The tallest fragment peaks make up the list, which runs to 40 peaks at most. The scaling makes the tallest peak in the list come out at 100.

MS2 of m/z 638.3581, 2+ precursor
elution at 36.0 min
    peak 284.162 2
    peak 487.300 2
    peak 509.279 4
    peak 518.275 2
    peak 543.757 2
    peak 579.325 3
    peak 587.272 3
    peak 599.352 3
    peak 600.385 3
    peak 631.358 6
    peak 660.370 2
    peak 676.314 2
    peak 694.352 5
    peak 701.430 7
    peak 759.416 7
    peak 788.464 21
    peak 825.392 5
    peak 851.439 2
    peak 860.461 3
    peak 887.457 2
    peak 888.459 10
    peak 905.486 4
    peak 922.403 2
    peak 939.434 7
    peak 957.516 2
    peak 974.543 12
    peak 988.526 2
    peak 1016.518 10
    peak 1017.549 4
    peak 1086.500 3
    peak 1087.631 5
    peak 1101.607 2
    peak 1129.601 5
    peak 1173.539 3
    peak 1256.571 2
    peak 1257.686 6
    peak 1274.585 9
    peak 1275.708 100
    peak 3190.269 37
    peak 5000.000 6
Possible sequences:
1. VRDFLQEQLK (confidence 0.90)
Formula: C57H94N16O17; Intensity explained: 47%; Backbone bonds with an ion: 6 of 9
Fragment assignments:
    peak 284.162 2 = unknown
    peak 487.300 2 = unknown
    peak 509.279 4 = unknown
    peak 518.275 2 = b4
    peak 543.757 2 = unknown
    peak 579.325 3 = unknown
    peak 587.272 3 = unknown
    peak 599.352 3 = unknown
    peak 600.385 3 = unknown
    peak 631.358 6 = b5
    peak 660.370 2 = unknown
    peak 676.314 2 = unknown
    peak 694.352 5 = unknown
    peak 701.430 7 = unknown
    peak 759.416 7 = b6
    peak 788.464 21 = unknown
    peak 825.392 5 = unknown
    peak 851.439 2 = unknown
    peak 860.461 3 = a7
    peak 887.457 2 = unknown
    peak 888.459 10 = b7
    peak 905.486 4 = unknown
    peak 922.403 2 = unknown
    peak 939.434 7 = unknown
    peak 957.516 2 = unknown
    peak 974.543 12 = unknown
    peak 988.526 2 = a8
    peak 1016.518 10 = b8
    peak 1017.549 4 = unknown
    peak 1086.500 3 = unknown
    peak 1087.631 5 = unknown
    peak 1101.607 2 = a9
    peak 1129.601 5 = b9
    peak 1173.539 3 = unknown
    peak 1256.571 2 = unknown
    peak 1257.686 6 = unknown
    peak 1274.585 9 = unknown
    peak 1275.708 100 = prec
    peak 3190.269 37 = unknown
    peak 5000.000 6 = unknown

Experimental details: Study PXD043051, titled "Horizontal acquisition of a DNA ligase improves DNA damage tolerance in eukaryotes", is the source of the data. Sample source (organism): Adineta vaga. Experimental condition: material: whole animal soluble protein extract. Enzyme used for proteolysis: trypsin. Acquisition was done on timsTOF Pro.